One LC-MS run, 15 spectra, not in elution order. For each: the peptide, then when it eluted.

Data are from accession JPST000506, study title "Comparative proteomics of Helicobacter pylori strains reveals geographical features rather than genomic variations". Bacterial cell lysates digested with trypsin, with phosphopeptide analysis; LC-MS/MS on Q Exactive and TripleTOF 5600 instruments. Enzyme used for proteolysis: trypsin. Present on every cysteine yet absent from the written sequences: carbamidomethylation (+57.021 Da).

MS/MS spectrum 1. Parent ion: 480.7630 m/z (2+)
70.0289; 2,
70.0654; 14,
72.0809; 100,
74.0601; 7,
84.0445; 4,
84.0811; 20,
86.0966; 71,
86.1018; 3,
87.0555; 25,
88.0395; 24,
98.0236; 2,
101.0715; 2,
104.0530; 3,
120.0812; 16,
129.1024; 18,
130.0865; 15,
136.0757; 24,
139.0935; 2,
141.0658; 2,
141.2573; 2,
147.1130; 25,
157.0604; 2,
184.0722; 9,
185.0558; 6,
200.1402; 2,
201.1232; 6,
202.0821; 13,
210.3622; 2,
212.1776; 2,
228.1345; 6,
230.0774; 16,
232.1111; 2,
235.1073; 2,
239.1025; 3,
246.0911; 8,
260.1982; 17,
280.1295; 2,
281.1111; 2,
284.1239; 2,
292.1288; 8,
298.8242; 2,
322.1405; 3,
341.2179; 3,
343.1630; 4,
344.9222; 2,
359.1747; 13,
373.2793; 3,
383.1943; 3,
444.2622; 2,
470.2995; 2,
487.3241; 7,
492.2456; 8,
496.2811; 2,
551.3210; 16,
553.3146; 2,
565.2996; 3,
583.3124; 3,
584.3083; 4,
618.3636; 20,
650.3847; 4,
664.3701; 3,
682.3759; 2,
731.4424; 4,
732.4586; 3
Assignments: 84.08 imm(K-NH3); 86.10 imm(L/I); 87.06 a1; 88.04 imm(D); 104.05 imm(M); 129.10 y1-H2O; 130.09 y1-NH3; 147.11 y1; 202.08 a2; 230.08 b2; 260.20 y2; 341.22 internal NLL; 343.16 b3; 359.17 internal LMN; 373.28 y3; 470.30 y4-NH3; 487.32 y4; 618.36 y5; 731.44 y6
First choice: NDLMNLLK (very high)
Elution time: 114.3 minutes

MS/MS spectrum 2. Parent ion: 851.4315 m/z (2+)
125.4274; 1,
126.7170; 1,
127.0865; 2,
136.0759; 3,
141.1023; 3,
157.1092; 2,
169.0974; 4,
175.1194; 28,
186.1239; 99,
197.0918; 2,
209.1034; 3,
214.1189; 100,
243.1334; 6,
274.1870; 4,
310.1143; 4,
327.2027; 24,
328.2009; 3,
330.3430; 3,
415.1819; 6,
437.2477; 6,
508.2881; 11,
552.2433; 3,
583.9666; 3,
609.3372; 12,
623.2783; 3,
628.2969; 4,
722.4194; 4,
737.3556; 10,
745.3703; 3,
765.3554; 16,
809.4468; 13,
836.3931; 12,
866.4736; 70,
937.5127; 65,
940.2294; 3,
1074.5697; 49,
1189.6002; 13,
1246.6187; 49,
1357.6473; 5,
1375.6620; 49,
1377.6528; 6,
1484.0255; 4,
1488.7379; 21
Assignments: 136.08 imm(Y); 157.11 y1-H2O; 175.12 y1; 186.12 a2; 197.09 b2-NH3; 209.10 internal HA; 214.12 b2; 243.13 internal IE; 274.19 y2; 310.11 internal GDH; 327.20 b3; 415.18 internal IEGD; 437.25 y3; 508.29 y4; 609.34 y5; 628.30 b6; 722.42 y6; 737.36 a7; 765.36 b7; 809.45 y7; 836.39 b8; 866.47 y8; 937.51 y9; 1074.57 y10; 1189.60 y11; 1246.62 y12; 1357.65 y13-H2O; 1375.66 y13; 1488.74 y14
First choice: NVIEGDHAGSLTAYVR (very high)
Elution time: 27.6 minutes

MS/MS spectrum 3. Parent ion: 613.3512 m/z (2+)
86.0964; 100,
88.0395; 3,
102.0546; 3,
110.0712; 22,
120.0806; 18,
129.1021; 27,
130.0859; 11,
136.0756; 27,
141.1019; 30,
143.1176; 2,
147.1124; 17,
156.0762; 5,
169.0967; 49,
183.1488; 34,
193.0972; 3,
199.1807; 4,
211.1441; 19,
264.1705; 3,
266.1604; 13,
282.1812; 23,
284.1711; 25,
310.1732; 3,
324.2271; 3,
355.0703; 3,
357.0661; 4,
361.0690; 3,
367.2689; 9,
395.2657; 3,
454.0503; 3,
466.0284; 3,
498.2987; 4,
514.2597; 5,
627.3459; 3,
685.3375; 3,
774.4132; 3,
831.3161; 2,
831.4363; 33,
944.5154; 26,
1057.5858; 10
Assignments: 86.10 imm(L/I); 102.05 imm(E); 110.07 imm(H); 120.08 imm(F); 129.10 y1-H2O; 130.09 y1-NH3; 141.10 a2; 147.11 y1; 169.10 b2; 183.15 internal PI-CO; 211.14 internal PI; 264.17 b3-H2O; 266.16 y2-H2O; 282.18 b3; 284.17 y2; 324.23 internal PIL; 367.27 a4; 395.27 b4; 498.30 y4; 627.35 y5; 774.41 y6; 831.44 y7; 944.52 y8
First choice: APILGFETIHK (very high)
Elution time: 38.8 minutes

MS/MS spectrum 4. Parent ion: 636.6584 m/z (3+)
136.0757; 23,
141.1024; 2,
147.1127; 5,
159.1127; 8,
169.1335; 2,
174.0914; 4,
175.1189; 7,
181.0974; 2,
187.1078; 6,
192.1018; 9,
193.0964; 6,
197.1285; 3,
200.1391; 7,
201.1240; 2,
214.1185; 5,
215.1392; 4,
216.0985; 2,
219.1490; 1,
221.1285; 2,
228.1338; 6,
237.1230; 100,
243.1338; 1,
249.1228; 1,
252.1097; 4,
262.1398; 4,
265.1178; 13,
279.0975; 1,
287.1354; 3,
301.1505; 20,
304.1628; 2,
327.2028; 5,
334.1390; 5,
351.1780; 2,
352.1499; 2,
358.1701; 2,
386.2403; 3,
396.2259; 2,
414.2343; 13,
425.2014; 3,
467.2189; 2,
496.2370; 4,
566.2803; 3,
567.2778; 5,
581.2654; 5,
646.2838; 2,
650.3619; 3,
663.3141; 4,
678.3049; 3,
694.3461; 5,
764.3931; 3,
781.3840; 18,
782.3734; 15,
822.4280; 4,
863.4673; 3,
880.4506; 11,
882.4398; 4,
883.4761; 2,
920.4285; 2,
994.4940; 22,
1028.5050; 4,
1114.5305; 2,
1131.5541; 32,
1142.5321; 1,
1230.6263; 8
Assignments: 136.08 imm(Y); 159.11 internal SV-CO; 175.12 y1; 187.11 internal SV; 201.12 internal SL; 214.12 internal VN; 228.13 internal NL; 237.12 a2; 252.11 internal HN; 265.12 b2; 287.14 y2-NH3; 301.15 internal SVN; 304.16 y2; 327.20 internal VNL; 334.14 b3-H2O; 351.18 internal VHN; 352.15 b3; 414.23 internal SVNL; 566.28 y9^2+; 581.27 y4; 694.35 y5; 781.38 y6; 822.43 y14^2+; 880.45 y7; 994.49 y8; 1114.53 y9-NH3; 1131.55 y9; 1230.63 y10
First choice: TYSVNLVHNVSLNYER (very high)
Probable second peptide in the scan: AKYDANITFVSQAAYDK (3+), giving 147.11 y1; 200.14 b2; 262.14 y2; 425.20 y3; 496.24 y4; 567.28 y5; 1028.51 y9
Elution time: 66.6 minutes

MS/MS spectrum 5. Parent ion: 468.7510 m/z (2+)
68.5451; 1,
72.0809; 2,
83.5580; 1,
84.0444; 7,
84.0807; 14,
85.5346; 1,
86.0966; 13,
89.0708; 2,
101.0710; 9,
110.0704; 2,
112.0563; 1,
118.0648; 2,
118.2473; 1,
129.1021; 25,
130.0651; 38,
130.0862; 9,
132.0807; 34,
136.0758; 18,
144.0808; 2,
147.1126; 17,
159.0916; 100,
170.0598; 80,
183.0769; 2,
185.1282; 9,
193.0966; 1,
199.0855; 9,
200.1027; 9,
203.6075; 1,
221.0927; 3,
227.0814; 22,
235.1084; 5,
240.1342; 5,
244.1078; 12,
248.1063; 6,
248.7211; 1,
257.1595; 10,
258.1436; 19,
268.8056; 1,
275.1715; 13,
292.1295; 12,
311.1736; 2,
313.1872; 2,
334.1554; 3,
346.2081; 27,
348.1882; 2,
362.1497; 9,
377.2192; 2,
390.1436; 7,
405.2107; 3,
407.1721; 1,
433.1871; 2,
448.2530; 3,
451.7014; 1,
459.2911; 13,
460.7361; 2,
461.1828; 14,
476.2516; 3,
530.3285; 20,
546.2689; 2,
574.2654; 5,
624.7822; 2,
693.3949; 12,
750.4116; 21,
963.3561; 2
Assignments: 84.04 imm(Q-NH3); 84.08 imm(K-NH3); 86.10 imm(L/I); 101.07 imm(Q); 129.10 y1-H2O; 130.09 y1-NH3; 136.08 imm(Y); 147.11 y1; 159.09 imm(W); 185.13 internal AL; 193.10 internal GY-CO; 200.10 internal AQ; 221.09 internal GY; 235.11 internal YA; 244.11 b2; 257.16 y2-H2O; 258.14 y2-NH3; 275.17 y2; 292.13 internal GYA; 313.19 internal LAQ; 346.21 y3; 405.21 internal GYAL; 407.17 b3; 459.29 y4; 530.33 y5; 693.39 y6; 750.41 y7
First choice: WGYALAQK (very high)
Elution time: 2.2 minutes

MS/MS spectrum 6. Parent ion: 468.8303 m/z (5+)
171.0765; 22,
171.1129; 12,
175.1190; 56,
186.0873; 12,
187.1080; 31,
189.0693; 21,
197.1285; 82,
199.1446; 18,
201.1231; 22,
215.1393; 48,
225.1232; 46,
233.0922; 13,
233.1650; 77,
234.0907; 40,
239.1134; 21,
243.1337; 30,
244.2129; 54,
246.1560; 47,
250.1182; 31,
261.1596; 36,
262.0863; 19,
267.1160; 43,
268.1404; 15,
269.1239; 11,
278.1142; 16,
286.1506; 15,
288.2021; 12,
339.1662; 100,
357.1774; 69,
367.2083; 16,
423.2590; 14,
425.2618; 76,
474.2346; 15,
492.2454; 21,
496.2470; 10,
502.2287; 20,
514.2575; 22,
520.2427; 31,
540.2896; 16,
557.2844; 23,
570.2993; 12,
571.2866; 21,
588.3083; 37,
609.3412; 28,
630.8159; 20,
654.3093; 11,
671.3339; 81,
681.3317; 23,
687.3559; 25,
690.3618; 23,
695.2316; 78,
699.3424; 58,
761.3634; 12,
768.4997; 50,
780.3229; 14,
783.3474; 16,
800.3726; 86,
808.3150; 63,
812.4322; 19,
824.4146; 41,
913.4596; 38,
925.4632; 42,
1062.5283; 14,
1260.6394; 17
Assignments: 175.12 y1; 215.14 a2; 225.12 b2-H2O; 243.13 b2; 288.20 y2; 339.17 b3-H2O; 357.18 b3; 425.26 y3; 492.25 a4; 502.23 b4-H2O; 520.24 b4; 540.29 y4; 630.82 y10^2+; 681.33 y11^2+; 687.36 y5; 761.36 y12^2+; 824.41 y6; 925.46 y7; 1062.53 y8; 1260.64 y10
First choice: EINYLSVCTPTHTHFDHIR (very high)
Elution time: 40.6 minutes

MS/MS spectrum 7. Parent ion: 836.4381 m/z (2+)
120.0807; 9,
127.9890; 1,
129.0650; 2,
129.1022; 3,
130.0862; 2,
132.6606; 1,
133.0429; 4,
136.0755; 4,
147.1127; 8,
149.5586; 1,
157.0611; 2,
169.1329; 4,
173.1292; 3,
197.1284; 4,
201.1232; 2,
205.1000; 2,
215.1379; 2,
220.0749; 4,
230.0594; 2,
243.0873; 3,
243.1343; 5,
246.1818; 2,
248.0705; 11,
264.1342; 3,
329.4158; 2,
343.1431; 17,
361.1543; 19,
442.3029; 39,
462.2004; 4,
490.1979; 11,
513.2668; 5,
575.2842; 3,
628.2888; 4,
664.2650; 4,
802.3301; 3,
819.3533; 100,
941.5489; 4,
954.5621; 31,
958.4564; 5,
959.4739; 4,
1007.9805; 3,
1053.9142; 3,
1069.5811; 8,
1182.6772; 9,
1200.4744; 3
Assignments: 129.10 y1-H2O; 130.09 y1-NH3; 133.04 a1; 147.11 y1; 169.13 internal PV-CO; 173.13 internal SL-CO; 197.13 internal PV; 201.12 internal SL; 215.14 internal LE-CO; 220.07 a2; 230.06 b2-H2O; 243.13 internal LE; 246.18 y2; 248.07 b2; 343.14 b3-H2O; 361.15 b3; 442.30 y4; 462.20 a4; 490.20 b4; 513.27 internal PSTNI; 954.56 y9; 1069.58 y10; 1182.68 y11
First choice: CSLELDPSTNIPVVK (very high)
Elution time: 89.1 minutes

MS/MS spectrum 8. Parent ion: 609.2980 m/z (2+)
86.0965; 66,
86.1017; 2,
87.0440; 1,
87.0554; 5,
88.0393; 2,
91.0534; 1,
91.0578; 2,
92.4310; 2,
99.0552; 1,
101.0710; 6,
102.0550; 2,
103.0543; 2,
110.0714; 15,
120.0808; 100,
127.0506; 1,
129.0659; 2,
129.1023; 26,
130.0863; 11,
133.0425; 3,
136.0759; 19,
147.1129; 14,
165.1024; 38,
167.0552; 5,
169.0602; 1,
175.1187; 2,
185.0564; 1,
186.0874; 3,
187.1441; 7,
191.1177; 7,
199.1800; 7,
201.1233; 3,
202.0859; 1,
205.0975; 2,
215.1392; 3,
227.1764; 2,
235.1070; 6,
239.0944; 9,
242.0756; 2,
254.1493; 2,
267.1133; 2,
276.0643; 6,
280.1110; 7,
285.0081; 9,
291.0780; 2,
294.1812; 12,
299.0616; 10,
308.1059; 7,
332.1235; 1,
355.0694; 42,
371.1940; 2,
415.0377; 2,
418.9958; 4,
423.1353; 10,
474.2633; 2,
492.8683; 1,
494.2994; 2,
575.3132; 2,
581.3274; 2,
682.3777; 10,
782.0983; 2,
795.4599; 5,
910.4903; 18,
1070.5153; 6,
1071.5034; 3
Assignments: 86.10 imm(L/I); 88.04 imm(D); 120.08 imm(F); 129.10 y1-H2O; 130.09 y1-NH3; 133.04 imm(C(cam)); 147.11 y1; 187.14 internal LT-CO; 201.12 internal SI; 215.14 internal LT; 276.06 internal CD; 280.11 a2; 294.18 y2; 308.11 b2; 423.14 b3; 494.30 y4; 581.33 y5; 682.38 y6; 795.46 y7; 910.49 y8; 1070.52 y9
First choice: FCDLTSSIFK (very high)
Elution time: 110.1 minutes

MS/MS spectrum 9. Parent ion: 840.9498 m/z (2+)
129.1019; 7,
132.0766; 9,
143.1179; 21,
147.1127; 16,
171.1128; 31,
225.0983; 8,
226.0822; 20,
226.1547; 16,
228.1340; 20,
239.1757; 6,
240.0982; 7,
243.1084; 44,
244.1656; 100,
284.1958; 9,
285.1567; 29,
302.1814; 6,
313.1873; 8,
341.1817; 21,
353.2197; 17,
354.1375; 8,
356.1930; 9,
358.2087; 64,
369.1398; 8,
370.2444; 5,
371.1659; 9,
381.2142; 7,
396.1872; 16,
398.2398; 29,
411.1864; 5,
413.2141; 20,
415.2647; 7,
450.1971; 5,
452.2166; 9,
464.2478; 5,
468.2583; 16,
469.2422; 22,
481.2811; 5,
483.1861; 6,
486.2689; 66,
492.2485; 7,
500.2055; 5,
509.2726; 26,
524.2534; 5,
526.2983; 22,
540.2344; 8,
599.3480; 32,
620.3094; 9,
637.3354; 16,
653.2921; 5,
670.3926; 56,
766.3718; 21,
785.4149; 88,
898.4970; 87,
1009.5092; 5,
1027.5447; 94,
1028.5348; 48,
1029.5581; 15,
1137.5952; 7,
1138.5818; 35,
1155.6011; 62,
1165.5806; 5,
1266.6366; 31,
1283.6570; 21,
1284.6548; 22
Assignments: 129.10 y1-H2O; 143.12 a2; 147.11 y1; 171.11 b2; 226.15 y2-H2O; 228.13 internal LN; 243.11 internal NQ; 244.17 y2; 284.20 b3; 285.16 internal GLN; 313.19 internal AIQ; 341.18 y3-NH3; 356.19 internal LNQ; 358.21 y3; 370.24 a4; 371.17 internal NQQ; 381.21 b4-NH3; 398.24 b4; 413.21 internal GLNQ; 468.26 y4-H2O; 469.24 y4-NH3; 486.27 y4; 509.27 b5-NH3; 526.30 b5; 599.35 y5; 637.34 b6-NH3; 670.39 y6; 766.37 b7-NH3; 785.41 y7; 898.50 y8; 1027.54 y9; 1137.60 y10-H2O; 1138.58 y10-NH3; 1155.60 y10; 1266.64 y11-NH3; 1283.66 y11; 1284.65 y11 iso1
First choice: IGLNQQEIDAIQNPK (very high)
Elution time: 59.5 minutes

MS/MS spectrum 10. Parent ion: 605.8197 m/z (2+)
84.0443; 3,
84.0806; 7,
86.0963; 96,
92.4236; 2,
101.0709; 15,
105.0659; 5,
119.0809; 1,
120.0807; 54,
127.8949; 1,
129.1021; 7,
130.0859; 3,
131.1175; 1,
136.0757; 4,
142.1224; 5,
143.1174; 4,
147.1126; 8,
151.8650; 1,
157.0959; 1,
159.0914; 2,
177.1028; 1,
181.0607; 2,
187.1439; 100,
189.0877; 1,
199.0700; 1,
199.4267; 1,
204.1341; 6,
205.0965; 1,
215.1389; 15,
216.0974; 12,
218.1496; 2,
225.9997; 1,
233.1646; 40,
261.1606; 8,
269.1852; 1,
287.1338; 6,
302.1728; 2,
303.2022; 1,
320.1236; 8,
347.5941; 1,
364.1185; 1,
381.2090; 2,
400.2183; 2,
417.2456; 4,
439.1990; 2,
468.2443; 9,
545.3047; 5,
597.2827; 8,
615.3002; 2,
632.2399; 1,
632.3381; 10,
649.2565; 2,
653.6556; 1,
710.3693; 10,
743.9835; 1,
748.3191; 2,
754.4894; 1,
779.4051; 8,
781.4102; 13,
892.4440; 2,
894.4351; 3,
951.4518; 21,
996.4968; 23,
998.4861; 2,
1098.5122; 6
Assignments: 84.04 imm(E-H2O); 84.08 imm(K-NH3); 86.10 imm(L/I); 101.07 imm(Q); 129.10 y1-H2O; 130.09 y1-NH3; 136.08 imm(Y); 147.11 y1; 187.14 a2; 215.14 b2; 216.10 internal SQ; 218.15 y2; 287.13 internal SQA; 302.17 b3; 381.21 y3; 400.22 internal ISQA; 468.24 y4; 597.28 y5; 710.37 y6; 781.41 y7; 892.44 y8-NH3; 996.50 y9
First choice: TISQALESYAK (very high)
Probable second peptide in the scan: IFGDFSGANVGK (2+), giving 204.13 y2; 261.16 b2; 303.20 y3; 417.25 y4; 545.30 y6; 632.34 y7; 779.41 y8; 894.44 y9; 951.45 y10; 1098.51 y11
Elution time: 43.9 minutes

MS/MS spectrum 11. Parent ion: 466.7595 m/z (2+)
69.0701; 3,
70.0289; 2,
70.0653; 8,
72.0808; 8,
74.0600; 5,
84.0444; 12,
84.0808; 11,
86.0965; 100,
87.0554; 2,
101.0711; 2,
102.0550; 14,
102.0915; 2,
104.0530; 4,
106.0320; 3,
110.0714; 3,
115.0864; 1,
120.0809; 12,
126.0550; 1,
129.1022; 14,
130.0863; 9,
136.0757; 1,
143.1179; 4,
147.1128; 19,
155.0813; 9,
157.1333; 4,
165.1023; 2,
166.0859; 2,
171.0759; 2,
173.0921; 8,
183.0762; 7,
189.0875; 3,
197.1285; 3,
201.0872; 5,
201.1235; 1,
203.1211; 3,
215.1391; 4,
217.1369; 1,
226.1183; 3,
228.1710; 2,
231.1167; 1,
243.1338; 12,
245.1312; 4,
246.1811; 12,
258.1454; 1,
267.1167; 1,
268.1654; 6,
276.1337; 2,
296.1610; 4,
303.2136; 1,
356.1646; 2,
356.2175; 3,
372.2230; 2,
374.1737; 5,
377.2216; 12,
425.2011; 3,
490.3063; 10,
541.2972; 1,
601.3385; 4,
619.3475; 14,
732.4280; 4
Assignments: 72.08 imm(V); 84.04 imm(E-H2O); 84.08 imm(K-NH3); 86.10 imm(L/I); 102.06 a1; 104.05 imm(M); 129.10 y1-H2O; 130.09 y1-NH3; 147.11 y1; 173.09 a2; 183.08 b2-H2O; 201.09 b2; 203.12 internal MV-CO; 215.14 internal IE-CO; 217.14 internal IM-CO; 228.17 y2-H2O; 231.12 internal MV; 243.13 internal IE; 245.13 internal IM; 246.18 y2; 296.16 b3-H2O; 356.16 internal EIM-H2O; 356.22 internal IEI; 374.17 internal EIM; 377.22 y3; 425.20 b4-H2O; 490.31 y4; 601.34 y5-H2O; 619.35 y5; 732.43 y6
First choice: EAIEIMVK (very high)
Elution time: 7.1 minutes

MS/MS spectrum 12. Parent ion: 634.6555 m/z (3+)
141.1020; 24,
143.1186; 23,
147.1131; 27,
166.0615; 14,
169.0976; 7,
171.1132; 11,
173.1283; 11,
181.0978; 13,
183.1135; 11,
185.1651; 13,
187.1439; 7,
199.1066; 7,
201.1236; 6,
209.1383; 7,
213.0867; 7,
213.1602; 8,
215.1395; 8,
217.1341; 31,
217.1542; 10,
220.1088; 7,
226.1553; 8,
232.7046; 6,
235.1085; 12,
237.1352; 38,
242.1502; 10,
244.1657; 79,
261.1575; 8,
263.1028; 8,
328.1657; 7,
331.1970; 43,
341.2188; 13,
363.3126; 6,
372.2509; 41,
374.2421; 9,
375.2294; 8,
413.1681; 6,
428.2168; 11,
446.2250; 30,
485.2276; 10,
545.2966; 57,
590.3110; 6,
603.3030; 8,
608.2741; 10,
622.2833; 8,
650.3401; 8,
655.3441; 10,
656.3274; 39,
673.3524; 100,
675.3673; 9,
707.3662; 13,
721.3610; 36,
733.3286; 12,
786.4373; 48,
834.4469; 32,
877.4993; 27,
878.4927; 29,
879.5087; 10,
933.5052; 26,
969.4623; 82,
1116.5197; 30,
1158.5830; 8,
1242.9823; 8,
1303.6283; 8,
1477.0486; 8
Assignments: 147.11 y1; 209.14 a2; 226.16 y2-H2O; 235.11 internal FD-CO; 237.14 b2; 242.15 internal IQ; 244.17 y2; 263.10 internal FD; 331.20 y3; 341.22 internal IQV; 375.23 b3-H2O; 428.22 y4-H2O; 446.23 y4; 485.23 b8^2+; 545.30 y5; 650.34 b5; 655.34 y6-H2O; 656.33 y6-NH3; 673.35 y6; 707.37 b6; 786.44 y7; 933.51 y8; 969.46 b8; 1116.52 b9
First choice: VHRQEGFDFIQVDSPK (very high)
Elution time: 40.2 minutes

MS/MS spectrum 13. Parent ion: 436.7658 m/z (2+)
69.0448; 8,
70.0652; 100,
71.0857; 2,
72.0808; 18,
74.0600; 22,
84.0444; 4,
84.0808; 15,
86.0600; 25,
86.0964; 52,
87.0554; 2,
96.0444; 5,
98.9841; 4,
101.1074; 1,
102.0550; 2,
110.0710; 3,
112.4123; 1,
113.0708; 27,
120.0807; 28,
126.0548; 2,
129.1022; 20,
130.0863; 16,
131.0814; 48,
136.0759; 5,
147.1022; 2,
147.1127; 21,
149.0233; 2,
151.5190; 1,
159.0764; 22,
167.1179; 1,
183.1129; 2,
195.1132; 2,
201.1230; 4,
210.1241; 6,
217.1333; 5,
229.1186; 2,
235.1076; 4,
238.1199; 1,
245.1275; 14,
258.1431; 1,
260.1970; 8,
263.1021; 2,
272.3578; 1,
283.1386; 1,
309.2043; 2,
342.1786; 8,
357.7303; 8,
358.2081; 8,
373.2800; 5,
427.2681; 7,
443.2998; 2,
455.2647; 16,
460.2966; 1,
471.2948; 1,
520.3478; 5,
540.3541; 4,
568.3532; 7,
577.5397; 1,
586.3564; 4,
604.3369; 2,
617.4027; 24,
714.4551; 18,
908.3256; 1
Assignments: 70.07 imm(P); 74.06 imm(T); 84.08 imm(K-NH3); 86.10 imm(L/I); 101.11 imm(K); 120.08 imm(F); 129.10 y1-H2O; 130.09 y1-NH3; 131.08 a2; 147.11 y1; 159.08 b2; 167.12 internal PP-CO; 195.11 internal PP; 217.13 internal PF-CO; 238.12 b3-H2O; 245.13 internal PF; 260.20 y2; 309.20 y5^2+; 342.18 internal PPF; 357.73 y6^2+; 373.28 y3; 455.26 internal PPFI; 471.29 internal PFIL; 520.35 y4; 568.35 internal PPFIL; 617.40 y5; 714.46 y6
First choice: GTPPFILK (very high)
Elution time: 33.5 minutes

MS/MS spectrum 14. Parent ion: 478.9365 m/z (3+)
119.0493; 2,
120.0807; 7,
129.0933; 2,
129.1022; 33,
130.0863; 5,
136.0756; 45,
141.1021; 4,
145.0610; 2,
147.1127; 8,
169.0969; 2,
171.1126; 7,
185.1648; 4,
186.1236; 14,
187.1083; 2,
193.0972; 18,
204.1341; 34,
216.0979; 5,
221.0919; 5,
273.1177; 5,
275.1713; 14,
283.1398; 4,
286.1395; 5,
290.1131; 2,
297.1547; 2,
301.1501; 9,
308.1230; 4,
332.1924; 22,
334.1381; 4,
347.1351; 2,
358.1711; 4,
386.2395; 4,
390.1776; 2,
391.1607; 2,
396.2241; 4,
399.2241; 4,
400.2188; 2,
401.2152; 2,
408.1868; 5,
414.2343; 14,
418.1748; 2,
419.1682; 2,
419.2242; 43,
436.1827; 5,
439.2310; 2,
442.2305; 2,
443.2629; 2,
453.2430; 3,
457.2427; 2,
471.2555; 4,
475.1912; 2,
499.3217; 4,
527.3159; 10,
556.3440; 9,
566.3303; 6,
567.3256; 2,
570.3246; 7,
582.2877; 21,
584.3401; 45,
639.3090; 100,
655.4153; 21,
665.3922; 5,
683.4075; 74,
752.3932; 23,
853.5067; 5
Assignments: 129.10 y1-H2O; 130.09 y1-NH3; 136.08 imm(Y); 145.06 internal SG; 147.11 y1; 169.10 b2-NH3; 171.11 internal LG; 186.12 b2; 187.11 y2-NH3; 193.10 internal GY-CO; 204.13 y2; 216.10 internal SGA; 221.09 internal GY; 273.12 internal SGAG; 275.17 y3; 283.14 b3-H2O; 286.14 internal GDI; 290.11 internal GYS-H2O; 301.15 b3; 308.12 internal GYS; 332.19 y4; 386.24 a4; 396.22 b4-H2O; 399.22 internal GDIL; 401.22 y5-H2O; 414.23 b4; 419.22 y5; 499.32 a5; 527.32 b5; 556.34 a6; 566.33 b6-H2O; 582.29 y6; 584.34 b6; 639.31 y7; 655.42 a7; 665.39 b7-H2O; 683.41 b7; 752.39 y8; 853.51 b9
First choice: KGDILGVIGYSGAGK (very high)
Elution time: 61.0 minutes

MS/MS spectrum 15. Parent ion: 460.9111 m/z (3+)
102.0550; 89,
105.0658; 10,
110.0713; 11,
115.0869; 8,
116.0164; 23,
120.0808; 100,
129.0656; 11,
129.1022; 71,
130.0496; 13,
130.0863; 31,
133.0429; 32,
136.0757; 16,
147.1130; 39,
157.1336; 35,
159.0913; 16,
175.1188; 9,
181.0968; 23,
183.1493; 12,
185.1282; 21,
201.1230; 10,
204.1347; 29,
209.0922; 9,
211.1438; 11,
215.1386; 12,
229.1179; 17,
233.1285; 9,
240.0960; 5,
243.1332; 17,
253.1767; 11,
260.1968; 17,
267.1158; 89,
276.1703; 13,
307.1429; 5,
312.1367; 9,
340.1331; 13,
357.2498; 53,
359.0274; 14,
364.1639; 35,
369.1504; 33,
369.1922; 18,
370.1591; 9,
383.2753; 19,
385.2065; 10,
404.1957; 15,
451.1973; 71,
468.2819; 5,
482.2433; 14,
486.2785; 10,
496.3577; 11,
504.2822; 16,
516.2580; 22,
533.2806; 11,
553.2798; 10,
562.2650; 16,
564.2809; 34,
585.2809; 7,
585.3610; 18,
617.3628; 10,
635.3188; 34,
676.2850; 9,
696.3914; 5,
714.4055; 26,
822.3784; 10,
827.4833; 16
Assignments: 102.06 imm(E); 120.08 imm(F); 129.10 y1-H2O; 130.09 y1-NH3; 133.04 imm(C(cam)); 147.11 y1; 204.13 y2; 276.17 b2; 364.16 y3; 369.19 y10^3+; 451.20 y4; 504.28 b4; 553.28 y10^2+; 564.28 y5; 617.36 b5; 635.32 y6
First choice: FKVEIEALSCGK (very high)
Elution time: 50.2 minutes